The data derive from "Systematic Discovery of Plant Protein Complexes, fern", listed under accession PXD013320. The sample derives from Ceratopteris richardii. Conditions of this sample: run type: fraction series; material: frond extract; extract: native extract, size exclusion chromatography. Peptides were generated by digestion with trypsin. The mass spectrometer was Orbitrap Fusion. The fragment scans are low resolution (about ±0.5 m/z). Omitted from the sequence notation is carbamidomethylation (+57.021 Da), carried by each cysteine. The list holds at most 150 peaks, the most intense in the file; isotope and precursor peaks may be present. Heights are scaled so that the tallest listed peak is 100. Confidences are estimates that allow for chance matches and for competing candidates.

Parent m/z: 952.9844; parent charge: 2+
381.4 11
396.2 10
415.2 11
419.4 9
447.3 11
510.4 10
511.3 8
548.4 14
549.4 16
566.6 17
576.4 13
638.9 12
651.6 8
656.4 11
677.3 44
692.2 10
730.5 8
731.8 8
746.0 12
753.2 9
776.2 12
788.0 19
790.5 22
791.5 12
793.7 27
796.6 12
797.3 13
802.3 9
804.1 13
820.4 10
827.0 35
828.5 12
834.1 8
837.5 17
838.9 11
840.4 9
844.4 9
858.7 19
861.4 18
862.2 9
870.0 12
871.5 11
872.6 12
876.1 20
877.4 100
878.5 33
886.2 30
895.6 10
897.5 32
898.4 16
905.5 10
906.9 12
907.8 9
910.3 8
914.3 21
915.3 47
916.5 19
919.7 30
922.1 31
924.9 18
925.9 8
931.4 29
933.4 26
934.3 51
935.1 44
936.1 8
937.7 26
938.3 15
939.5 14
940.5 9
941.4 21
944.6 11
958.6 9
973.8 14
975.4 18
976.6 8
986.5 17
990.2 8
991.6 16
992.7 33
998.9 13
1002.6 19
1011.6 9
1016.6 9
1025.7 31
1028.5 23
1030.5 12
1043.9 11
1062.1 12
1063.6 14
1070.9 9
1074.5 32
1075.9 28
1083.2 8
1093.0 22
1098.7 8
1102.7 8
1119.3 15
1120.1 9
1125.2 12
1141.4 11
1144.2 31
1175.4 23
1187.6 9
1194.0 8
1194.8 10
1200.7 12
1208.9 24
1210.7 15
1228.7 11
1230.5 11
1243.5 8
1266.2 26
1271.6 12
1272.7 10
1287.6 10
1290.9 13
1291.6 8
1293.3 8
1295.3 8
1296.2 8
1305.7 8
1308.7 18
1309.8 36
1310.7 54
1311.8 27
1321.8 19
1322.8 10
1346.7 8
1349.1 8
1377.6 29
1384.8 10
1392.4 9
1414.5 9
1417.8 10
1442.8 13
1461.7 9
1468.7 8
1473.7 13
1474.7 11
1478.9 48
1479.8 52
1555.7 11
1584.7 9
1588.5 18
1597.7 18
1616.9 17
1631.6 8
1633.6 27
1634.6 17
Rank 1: ELAITSDNALSLEEFPR
Estimated probability: 0.99
Also possible: none
Modified residues: none
Molecular formula: C83H133N21O30
Monoisotopic mass: 1903.9527 Da
Cleavages seen: 10 of 16
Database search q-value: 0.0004
Source protein: Glutathione reductase (KP509_39G000500, A0A8T2PXQ2)
Position in protein: 181-197
Protein's organism: Ceratopteris richardii
Matched peaks:
mz,ion
419.4,y3
548.4,y4
677.3,y5
790.5,y6
877.4,y7
1175.4,y10
1377.6,y12
1478.9,y13
844.4,b8
915.3,b9
1028.5,b10
1228.7,b12
897.5,b9-H2O
1098.7,b11-NH3
1468.7,b14-H2O
791.5,y6 isotope
878.5,y7 isotope
916.5,b9 isotope
1479.8,y13 isotope